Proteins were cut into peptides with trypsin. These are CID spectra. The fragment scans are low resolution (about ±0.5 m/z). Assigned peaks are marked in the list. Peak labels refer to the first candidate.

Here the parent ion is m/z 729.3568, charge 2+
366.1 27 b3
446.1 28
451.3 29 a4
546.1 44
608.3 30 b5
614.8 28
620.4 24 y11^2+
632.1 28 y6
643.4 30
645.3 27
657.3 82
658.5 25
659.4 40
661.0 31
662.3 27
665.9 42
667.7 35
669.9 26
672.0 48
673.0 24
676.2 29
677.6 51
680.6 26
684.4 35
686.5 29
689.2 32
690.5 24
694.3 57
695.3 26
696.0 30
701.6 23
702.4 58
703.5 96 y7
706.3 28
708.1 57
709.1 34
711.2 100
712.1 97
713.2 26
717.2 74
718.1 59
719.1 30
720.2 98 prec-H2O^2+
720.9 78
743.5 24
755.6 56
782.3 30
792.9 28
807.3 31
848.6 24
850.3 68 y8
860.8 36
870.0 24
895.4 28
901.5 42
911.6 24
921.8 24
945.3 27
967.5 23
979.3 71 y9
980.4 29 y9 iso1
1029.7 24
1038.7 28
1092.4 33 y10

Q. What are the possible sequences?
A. FAFIEFADDVGAR (prob. 0.99)

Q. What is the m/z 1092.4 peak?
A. The peak at m/z 1092.4 comes from y10, that is, the last 10 residues (IEFADDVGAR), charge 1+.

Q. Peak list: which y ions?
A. y6, y7, y8, y9, y10 and y11.